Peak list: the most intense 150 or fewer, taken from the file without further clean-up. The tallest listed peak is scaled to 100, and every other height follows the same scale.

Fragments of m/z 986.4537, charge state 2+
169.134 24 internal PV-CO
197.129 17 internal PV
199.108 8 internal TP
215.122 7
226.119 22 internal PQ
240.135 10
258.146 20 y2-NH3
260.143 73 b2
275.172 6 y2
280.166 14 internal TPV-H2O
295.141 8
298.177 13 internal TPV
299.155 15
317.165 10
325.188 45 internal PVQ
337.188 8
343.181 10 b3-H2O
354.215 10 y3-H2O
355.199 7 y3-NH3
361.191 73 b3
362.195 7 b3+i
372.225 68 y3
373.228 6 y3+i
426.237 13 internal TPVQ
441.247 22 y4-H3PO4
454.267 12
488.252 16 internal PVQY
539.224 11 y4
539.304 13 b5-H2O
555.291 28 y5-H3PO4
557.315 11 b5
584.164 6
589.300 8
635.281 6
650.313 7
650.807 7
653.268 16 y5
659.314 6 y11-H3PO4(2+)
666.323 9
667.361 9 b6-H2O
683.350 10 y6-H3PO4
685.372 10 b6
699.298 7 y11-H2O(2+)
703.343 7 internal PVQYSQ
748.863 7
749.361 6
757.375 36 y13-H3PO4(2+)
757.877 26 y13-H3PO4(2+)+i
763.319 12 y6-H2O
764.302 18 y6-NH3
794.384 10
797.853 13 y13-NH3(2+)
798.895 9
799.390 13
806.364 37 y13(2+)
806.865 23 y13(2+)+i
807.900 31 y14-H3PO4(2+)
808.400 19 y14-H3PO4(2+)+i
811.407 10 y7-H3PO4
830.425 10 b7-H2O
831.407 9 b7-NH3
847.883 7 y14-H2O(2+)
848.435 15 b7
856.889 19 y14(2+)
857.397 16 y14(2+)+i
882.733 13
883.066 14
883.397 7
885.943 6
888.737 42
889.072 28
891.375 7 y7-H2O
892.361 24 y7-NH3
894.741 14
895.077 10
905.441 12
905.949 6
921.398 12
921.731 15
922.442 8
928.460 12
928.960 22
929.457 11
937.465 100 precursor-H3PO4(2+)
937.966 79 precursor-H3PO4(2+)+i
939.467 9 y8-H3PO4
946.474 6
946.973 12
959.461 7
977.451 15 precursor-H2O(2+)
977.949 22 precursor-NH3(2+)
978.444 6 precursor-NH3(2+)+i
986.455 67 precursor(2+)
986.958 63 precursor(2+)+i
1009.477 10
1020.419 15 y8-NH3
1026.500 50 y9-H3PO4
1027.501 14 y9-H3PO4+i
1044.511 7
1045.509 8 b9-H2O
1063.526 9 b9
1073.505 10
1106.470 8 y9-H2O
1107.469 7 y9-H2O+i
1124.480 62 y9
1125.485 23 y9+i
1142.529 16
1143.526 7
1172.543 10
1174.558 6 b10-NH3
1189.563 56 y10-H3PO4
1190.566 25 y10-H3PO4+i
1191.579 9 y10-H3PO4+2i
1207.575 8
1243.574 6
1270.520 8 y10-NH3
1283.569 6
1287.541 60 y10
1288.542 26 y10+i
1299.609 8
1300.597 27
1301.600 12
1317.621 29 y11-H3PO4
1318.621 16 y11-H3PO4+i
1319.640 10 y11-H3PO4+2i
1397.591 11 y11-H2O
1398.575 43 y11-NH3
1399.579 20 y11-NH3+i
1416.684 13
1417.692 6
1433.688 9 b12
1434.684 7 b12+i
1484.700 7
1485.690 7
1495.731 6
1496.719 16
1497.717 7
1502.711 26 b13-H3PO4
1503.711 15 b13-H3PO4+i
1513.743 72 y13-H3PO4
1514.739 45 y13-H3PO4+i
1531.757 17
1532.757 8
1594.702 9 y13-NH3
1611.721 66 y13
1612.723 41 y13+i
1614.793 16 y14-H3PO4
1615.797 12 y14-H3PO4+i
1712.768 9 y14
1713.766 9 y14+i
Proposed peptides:
1) MKTPVQYSQQQNS[Phospho]PQK, 99%
Modifications: phosphorylation on S13; Monoisotopic mass: 1970.8921 Da; Backbone bonds with an ion: 10 of 15; Order not fixed by the main ion series: M1-K2, P4-V5, S8-Q9, Q15-K16

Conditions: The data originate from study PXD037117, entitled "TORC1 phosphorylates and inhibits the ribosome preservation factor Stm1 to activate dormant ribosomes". The study covers Saccharomyces cerevisiae and Homo sapiens. Recorded for this sample: extract: phosphopeptides (Fe(III)-IMAC enrichment). Instrument for these spectra: Orbitrap Fusion Lumos.